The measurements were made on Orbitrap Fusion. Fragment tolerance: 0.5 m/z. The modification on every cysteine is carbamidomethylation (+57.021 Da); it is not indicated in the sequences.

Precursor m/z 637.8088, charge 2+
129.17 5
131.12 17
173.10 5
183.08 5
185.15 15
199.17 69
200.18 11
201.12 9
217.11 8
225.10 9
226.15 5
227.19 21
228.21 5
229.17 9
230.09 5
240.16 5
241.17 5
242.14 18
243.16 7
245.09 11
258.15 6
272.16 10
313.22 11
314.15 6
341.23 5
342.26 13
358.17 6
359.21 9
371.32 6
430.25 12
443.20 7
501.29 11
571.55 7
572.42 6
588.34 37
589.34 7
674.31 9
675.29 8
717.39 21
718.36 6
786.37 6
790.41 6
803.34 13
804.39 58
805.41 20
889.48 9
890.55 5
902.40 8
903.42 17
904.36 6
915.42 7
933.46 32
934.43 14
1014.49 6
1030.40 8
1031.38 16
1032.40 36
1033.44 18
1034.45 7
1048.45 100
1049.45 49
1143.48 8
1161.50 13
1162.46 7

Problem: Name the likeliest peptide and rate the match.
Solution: LLDESESAASSR(+10.01)
Confidence: almost certain

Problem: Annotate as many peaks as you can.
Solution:
  185.15 y1
  199.17 a2
  227.19 b2
  272.16 y2
  341.23 y3-H2O
  342.26 b3
  359.21 y3
  430.25 y4
  443.20 a4
  501.29 y5
  588.34 y6
  589.34 y6 M+1
  717.39 y7
  718.36 y7 M+1
  786.37 y8-H2O
  804.39 y8
  805.41 y8 M+1
  915.42 y9-H2O
  933.46 y9
  934.43 y9 M+1
  1030.40 y10-H2O
  1031.38 y10-NH3
  1048.45 y10
  1049.45 y10 M+1
  1143.48 y11-H2O
  1161.50 y11
  1162.46 y11 M+1

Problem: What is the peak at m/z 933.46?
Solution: That's y9 at m/z 933.46, in other words the last 9 residues (ESESAASSR), charge 1+.

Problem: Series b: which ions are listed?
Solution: b2 and b3.

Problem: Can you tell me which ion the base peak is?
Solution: Assignment for m/z 1048.45: y10, i.e. the last 10 residues (DESESAASSR), charge 1+.

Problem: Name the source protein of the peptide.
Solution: Mesoderm induction early response protein 1 (MIER1, Q8N108), residues 363 to 374.